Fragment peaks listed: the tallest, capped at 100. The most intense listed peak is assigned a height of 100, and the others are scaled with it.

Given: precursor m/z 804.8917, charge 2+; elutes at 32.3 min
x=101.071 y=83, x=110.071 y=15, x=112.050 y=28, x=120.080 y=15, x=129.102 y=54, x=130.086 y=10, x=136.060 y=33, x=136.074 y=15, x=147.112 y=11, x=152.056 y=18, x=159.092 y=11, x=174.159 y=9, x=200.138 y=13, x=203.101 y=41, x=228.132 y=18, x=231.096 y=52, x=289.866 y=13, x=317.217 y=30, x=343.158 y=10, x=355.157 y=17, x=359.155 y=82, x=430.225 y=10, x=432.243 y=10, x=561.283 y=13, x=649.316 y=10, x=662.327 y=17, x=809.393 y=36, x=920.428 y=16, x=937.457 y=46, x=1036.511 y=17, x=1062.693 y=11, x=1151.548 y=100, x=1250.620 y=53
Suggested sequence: TEQVDVQFTEDGIK
Match confidence: near certain, 99%
Modifications: none
Chemical formula: C69H109N17O27
Calculated monoisotopic mass: 1607.7679 Da
Error: +0.6 ppm
Share of listed intensity explained: 79%
Protein match: ATP-dependent protease ATPase subunit HslU (hslU, Q9KNQ7)
Position in protein: 361-374
Protein's organism: Vibrio cholerae
Neutral mass: 1607.769 Da
Residues the ladder does not order: T1-E2, G12-I13
Annotation:
y(1) +K: 147.112
y(3) +GI: 317.217
y(4) +D: 432.243
y(5) +E: 561.283
y(6) +T: 662.327
y(7) +F: 809.393
y(8) +Q: 937.457
y(9) +V: 1036.511
y(10) +D: 1151.548
y(11) +V: 1250.620
b(2) +TE: 231.096
b(3) +Q: 359.155
y(1)-H2O: 129.102
y(1)-NH3: 130.086
y(8)-NH3: 920.428
a(2): 203.101
int. QV-CO: 200.138
int. QV: 228.132
int. QVD: 343.158
Q immonium: 101.071
F immonium: 120.080

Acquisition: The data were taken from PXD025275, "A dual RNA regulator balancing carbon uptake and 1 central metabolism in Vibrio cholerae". Organism: Vibrio cholerae O1 biovar El Tor str. N16961. The sample: material: cell lysate immunoprecipitate; genotype: wild type with empty vector control; treatment: anti-FLAG pull-down; medium: LB; time: mid-log phase. Protease for the digest: trypsin. Spectra from Q Exactive Plus, fragmentation method HCD.